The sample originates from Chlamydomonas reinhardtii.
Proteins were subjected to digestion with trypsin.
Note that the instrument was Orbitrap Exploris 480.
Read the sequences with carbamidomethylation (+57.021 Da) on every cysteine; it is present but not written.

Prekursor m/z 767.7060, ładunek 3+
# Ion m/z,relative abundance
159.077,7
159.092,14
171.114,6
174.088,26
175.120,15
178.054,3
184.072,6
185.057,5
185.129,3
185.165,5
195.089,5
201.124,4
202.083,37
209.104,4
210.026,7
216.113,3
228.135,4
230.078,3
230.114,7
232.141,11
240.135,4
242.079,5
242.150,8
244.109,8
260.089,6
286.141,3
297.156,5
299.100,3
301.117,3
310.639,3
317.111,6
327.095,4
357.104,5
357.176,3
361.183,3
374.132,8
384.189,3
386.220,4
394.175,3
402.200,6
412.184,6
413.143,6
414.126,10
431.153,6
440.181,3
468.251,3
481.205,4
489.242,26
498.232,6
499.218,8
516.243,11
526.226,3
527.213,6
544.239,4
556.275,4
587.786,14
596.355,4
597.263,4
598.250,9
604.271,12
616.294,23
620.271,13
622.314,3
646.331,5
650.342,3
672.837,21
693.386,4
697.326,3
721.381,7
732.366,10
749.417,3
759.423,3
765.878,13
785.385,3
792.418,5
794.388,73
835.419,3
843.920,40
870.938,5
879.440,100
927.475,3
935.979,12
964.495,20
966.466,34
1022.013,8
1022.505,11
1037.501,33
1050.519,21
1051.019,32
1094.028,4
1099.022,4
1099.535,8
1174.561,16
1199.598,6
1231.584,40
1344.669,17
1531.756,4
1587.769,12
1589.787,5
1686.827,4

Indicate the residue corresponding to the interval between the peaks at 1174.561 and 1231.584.
Observed 57.023, residue mass 57.021, matched to glycine (G).

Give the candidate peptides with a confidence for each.
NSGDGIAVGWLGHASFKDQEGR
Certainty: 0.99

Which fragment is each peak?
159.077  internal AS
159.092  W immonium
171.114  internal GI
174.088  a2+
175.120  y1+
184.072  b2-H2O+
185.057  b2-NH3+
185.129  internal IA
195.089  internal GH
202.083  b2+
209.104  internal HA
216.113  internal GW-CO
228.135  internal AVG
230.078  internal GDG
232.141  y2+
242.079  b3-NH3+
242.150  internal GIA
244.109  internal GW
260.089  internal SGD
286.141  internal DGI
317.111  internal SGDG
357.104  b4-NH3+
357.176  internal DGIA
361.183  y3+
374.132  b4+
413.143  b5-H2O+
414.126  b5-NH3+
431.153  b5+
489.242  y4+
516.243  a6+
526.226  b6-H2O+
527.213  b6-NH3+
544.239  b6+
587.786  y10++
597.263  b7-H2O+
598.250  b7-NH3+
604.271  y5+
616.294  y11++
672.837  y12++
732.366  y6+
765.878  y13++
785.385  b16++
794.388  y14++
843.920  y15++
879.440  y7+
927.475  y17-NH3++
935.979  y17++
964.495  y18++
966.466  y8+
1022.013  y19++
1037.501  y9+
1050.519  y20++
1051.019  y20++ 13C
1094.028  y21++
1174.561  y10+
1231.584  y11+
1344.669  y12+
1587.769  y14+
1686.827  y15+

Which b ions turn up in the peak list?
b2, b4, b5, b6 and b16.

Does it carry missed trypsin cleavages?
1 left uncut: after K17.

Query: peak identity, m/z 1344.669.
m/z 1344.669 is identified as y12+, representing the last 12 residues (LGHASFKDQEGR), charge 1+.

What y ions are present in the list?
y1, y2, y3, y4, y5, y6, y7, y8, y9, y10, y11, y12, y13, y14, y15, y17, y18, y19, y20 and y21.